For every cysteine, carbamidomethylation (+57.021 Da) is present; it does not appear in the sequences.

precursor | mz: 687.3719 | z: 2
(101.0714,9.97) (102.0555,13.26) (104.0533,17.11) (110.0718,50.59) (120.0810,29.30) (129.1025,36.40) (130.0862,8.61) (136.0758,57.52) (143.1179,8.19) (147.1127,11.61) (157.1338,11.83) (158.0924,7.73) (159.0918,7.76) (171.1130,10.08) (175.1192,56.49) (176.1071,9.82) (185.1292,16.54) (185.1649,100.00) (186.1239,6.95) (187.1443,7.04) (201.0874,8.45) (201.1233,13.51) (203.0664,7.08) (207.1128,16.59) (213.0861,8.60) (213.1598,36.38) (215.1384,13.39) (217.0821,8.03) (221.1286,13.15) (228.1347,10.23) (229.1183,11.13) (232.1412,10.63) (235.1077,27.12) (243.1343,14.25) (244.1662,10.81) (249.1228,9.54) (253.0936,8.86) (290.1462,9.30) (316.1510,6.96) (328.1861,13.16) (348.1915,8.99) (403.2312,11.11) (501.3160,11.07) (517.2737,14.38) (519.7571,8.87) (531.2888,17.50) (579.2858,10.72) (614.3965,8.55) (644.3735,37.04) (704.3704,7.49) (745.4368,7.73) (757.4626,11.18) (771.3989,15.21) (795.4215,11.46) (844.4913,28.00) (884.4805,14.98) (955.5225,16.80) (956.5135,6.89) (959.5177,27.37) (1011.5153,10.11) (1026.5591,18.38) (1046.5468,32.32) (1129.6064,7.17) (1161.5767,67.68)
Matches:
1) VLNSDSILQIDR isolated at M+1 - 90%
Modifications: none | Explained intensity: 34% | Bonds covered: 10 of 11 | Precursor neutral mass: 1372.729 Da (M+1 peak) | Order not fixed by the main ion series: V1-L2
Assigned peaks: 175.1192 -> y(1), 290.1462 -> y(2), 403.2312 -> y(3), 531.2888 -> y(4), 644.3735 -> y(5), 757.4626 -> y(6), 844.4913 -> y(7), 959.5177 -> y(8), 1046.5468 -> y(9), 213.1598 -> b(2), 158.0924 -> y(1)-NH3, 185.1649 -> a(2), 316.1510 -> int. DSI, 101.0714 -> imm. Q
Further peaks fit a co-eluting peptide: YALAALEEQPLR/2 at m/z 687.37, with 235.1077 -> b(2), 348.1915 -> b(3), 771.3989 -> y(6), 884.4805 -> y(7), 955.5225 -> y(8), 1026.5591 -> y(9)

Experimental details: Organism of origin: Myxococcus xanthus DK 1622. Sample conditions: strain: DK1622 derivative. Proteins were cut into peptides with trypsin. Which instrument? Q Exactive.